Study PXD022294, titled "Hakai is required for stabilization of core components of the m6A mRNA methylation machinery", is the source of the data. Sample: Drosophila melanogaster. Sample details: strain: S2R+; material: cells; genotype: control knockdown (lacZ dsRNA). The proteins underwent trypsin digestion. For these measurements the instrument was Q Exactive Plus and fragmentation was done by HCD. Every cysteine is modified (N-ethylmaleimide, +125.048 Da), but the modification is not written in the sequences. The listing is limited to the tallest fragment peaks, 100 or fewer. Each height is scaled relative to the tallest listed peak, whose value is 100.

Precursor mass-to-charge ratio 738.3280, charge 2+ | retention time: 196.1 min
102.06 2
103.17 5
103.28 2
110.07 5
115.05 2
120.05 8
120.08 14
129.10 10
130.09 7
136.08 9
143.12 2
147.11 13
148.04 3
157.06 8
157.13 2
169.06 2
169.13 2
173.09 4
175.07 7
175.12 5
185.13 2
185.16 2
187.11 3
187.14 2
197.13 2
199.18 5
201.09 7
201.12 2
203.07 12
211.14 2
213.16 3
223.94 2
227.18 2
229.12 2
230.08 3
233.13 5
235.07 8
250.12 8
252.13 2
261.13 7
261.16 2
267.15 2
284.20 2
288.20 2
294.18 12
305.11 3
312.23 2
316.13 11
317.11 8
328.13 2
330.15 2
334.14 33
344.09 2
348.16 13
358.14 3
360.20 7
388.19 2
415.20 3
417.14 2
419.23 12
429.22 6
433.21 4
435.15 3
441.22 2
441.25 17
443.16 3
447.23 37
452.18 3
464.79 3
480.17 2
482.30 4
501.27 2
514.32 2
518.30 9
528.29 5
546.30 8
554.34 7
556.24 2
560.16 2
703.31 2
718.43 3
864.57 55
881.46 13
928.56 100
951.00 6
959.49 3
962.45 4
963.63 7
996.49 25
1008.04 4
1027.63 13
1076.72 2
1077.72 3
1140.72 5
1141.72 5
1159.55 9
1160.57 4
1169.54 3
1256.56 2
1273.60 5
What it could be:
  SDNYDCVLFFK, 99%
Mods: only the fixed ones
Elemental formula: C68H94N14O21S
Calculated mass: 1474.6439 Da
Precursor mass error: -1.6 ppm
Matched intensity: 26%
Bonds covered: 8 of 10
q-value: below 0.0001
Protein match: Probable DNA mismatch repair protein Msh6 (Msh6, Q9VUM0)
Position in protein: 273-283
Taxon: Drosophila melanogaster
Order taken from the database: S1-D2, C6-V7
Explained peaks:
y1	147.11
y2	294.18
y3	441.25
y4	554.34
y6	881.46
y7	996.49
y8	1159.55
y9	1273.60
b2	203.07
b3	317.11
b4	480.17
y1-H2O	129.10
y1-NH3	130.09
y9-NH3	1256.56
a2	175.07
a4	452.18
int(CVL)	441.22
int(DCV)	443.16
int(DCVL)	556.24
imm(F)	120.08
imm(Y)	136.08
Further peaks fit a co-eluting peptide: VSM[+15.9949]IVPIVM[+15.9949]LAIR (2+), giving y1 175.12, b2 187.11, y2 288.20, b3 334.14, b4 447.23, b5 546.30, y6 718.43, y8 928.56, y9 1027.63, y10 1140.72